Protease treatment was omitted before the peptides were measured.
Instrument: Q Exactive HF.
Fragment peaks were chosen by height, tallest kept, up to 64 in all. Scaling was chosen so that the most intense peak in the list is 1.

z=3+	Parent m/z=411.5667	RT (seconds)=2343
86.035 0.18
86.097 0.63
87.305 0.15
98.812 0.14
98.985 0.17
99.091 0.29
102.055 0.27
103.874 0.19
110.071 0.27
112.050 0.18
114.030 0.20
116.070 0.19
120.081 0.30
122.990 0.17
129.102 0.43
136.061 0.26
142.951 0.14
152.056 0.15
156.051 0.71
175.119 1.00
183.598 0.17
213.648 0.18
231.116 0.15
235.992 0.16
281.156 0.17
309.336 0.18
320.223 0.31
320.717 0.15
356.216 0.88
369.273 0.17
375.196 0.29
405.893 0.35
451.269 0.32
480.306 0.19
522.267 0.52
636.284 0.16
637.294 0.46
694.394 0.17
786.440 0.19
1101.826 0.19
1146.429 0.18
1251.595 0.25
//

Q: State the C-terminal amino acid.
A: Arginine, R.

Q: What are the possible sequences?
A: RLRAVDFAER (99%)

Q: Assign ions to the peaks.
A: 86.097 (L/I immonium), 102.055 (E immonium), 120.081 (F immonium), 175.119 (y1), 213.648 (b3^2+), 356.216 (b6^2+), 375.196 (y3), 405.893 (precursor-17^3+), 480.306 (b4-17), 522.267 (y4), 637.294 (y5), 694.394 (b6-17)

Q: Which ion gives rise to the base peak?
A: The peak at m/z 175.119 comes from y1, that is, the last residue (R), charge 1+.